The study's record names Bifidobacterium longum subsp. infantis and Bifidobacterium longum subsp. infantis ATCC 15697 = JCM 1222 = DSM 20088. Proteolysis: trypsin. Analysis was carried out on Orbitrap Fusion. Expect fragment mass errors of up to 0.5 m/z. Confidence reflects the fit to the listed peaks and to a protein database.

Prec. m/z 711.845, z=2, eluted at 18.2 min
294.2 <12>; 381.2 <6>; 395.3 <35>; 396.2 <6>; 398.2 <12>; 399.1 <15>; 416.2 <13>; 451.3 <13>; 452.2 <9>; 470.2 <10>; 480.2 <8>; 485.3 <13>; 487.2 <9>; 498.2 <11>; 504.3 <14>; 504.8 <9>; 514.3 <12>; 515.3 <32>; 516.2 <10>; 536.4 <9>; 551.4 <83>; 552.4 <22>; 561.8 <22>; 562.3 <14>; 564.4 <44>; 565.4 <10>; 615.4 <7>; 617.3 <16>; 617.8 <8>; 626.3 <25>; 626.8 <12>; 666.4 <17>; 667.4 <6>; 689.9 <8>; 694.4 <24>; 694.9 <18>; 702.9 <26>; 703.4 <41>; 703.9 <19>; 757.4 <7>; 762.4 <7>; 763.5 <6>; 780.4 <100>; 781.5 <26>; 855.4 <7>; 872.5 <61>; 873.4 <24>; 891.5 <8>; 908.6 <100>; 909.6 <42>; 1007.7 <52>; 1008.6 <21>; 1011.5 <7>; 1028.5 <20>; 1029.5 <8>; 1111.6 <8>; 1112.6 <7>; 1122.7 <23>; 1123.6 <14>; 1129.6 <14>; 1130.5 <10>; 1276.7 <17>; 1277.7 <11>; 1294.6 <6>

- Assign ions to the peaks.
  - y2, 294.2
- y3, 395.3
- y3 isotope, 396.2
- b4-H2O, 398.2
- b4-NH3, 399.1
- b4, 416.2
- a5, 487.2
- b5-NH3, 498.2
- y9++, 504.3
- b5, 515.3
- b5 isotope, 516.2
- y5, 551.4
- y5 isotope, 552.4
- y10++, 561.8
- a6, 615.4
- b6-NH3 or y11++, 626.3
- y6, 666.4
- y6 isotope, 667.4
- prec-H2O++, 702.9
- b7, 757.4
- y7-H2O, 762.4
- y7, 780.4
- y7 isotope, 781.5
- b8-NH3, 855.4
- b8, 872.5
- b8 isotope, 873.4
- y8-NH3, 891.5
- y8, 908.6
- y8 isotope, 909.6
- y9, 1007.7
- y9 isotope, 1008.6
- b10-NH3, 1011.5
- b10, 1028.5
- b10 isotope, 1029.5
- b11-H2O, 1111.6
- y10, 1122.7
- y10 isotope, 1123.6
- b11, 1129.6
- b11 isotope, 1130.5
- b12, 1276.7
- b12 isotope, 1277.7

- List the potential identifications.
  1) GNEDVKNDGVTFK (confidence 0.99)

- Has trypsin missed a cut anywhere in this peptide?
  The chain stayed uncut after K6, which makes 1.

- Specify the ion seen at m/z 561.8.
  m/z 561.8 = y10++; the last 10 residues (DVKNDGVTFK), charge 2+.

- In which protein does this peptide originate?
  Extracellular solute-binding protein, family 5 (Blon_0922, B7GQE2, Bifidobacterium longum), residues 235 to 247.